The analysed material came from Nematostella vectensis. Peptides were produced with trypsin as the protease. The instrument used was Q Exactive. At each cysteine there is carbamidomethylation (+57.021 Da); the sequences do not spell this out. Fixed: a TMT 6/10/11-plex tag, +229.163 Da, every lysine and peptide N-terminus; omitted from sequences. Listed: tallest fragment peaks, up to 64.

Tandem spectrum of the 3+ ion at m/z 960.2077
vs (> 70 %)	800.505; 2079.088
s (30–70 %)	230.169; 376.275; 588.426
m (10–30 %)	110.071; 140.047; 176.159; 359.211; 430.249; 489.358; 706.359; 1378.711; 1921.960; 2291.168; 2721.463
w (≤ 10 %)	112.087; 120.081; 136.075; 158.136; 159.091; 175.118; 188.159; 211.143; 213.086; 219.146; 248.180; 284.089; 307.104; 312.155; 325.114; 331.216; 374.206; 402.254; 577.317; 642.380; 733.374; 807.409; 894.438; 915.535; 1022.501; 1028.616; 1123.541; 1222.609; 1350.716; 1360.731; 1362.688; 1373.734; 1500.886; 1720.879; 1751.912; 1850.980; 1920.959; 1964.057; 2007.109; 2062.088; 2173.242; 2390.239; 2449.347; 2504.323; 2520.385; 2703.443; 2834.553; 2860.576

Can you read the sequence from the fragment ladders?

Precursor: m/z 960.2077; charge: 3+; neutral mass: 2877.601 Da.

The y-ion series, read from the C-terminus, with a start of 19.018 (water plus a proton):
y1 376.275: +357.257 = K(+229.16)
y2 489.358: +113.083 = L/I
y3 588.426: +99.068 = V
y5 800.505: +212.079 = tentatively D + P, order unknown
y6 915.535: +115.030 = D
y7 1028.616: +113.081 = L/I
y? 1500.886: +472.270 = tentatively D + K(+229.16), order unknown
y? 2173.242: +672.356 = residues not identified by this step
y? 2449.347: +276.105 = tentatively E + F, order unknown
y? 2520.385: +71.038 = A
Remainder from the last y ion to MH+: 358.22 = E with the terminal +229.16

b series, N-terminal residue first, counted from a proton (1.007):
b1 359.211: +358.204 = E with the terminal +229.16
b2 430.249: +71.038 = A
b3 577.317: +147.068 = F
b4 706.359: +129.042 = E
b5 807.409: +101.050 = T
b6 894.438: +87.029 = S
b7 1022.501: +128.063 = Q
b8 1123.541: +101.040 = T
b9 1222.609: +99.068 = V
b10 1378.711: +156.102 = R
b? 1751.912: +373.201 = residues not identified by this step
b? 1850.980: +99.068 = V
b? 1964.057: +113.077 = L/I
b? 2079.088: +115.031 = D
b? 2291.168: +212.080 = tentatively D + P, order unknown
b? 2390.239: +99.071 = V
Remainder from the last b ion to MH+ minus water: 470.36 = tentatively K(+229.16) + L/I, order unknown

Reading, N- to C-terminus: EAFETSQTVR[373.201]VLD[212.080]VLK (unresolved stretches are given as masses). L is written for L/I.

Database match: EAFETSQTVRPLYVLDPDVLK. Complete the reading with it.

373.201 = PLY (calculated 373.200)
212.080 = PD (calculated 212.080)
Total: 2877.589 Da calculated, 2877.601 Da from the precursor.

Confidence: firm
Ions assigned:
- 112.087: immonium R-NH3
- 120.081: immonium F
- 136.075: immonium Y
- 211.143: int(PL)
- 213.086: int(DP)
- 230.169: cleaved tag
- 312.155: int(PDV)
- 331.216: a1
- 359.211: b1
- 374.206: int(PLY)
- 376.275: y1
- 402.254: a2
- 430.249: b2
- 489.358: y2
- 577.317: b3
- 588.426: y3
- 706.359: b4
- 800.505: y5
- 807.409: b5
- 894.438: b6
- 915.535: y6
- 1022.501: b7
- 1028.616: y7
- 1123.541: b8
- 1222.609: b9
- 1350.716: a10
- 1378.711: b10
- 1500.886: y11
- 1751.912: b13
- 1850.980: b14
- 1964.057: b15
- 2079.088: b16
- 2173.242: y17
- 2291.168: b18
- 2390.239: b19
- 2449.347: y19
- 2520.385: y20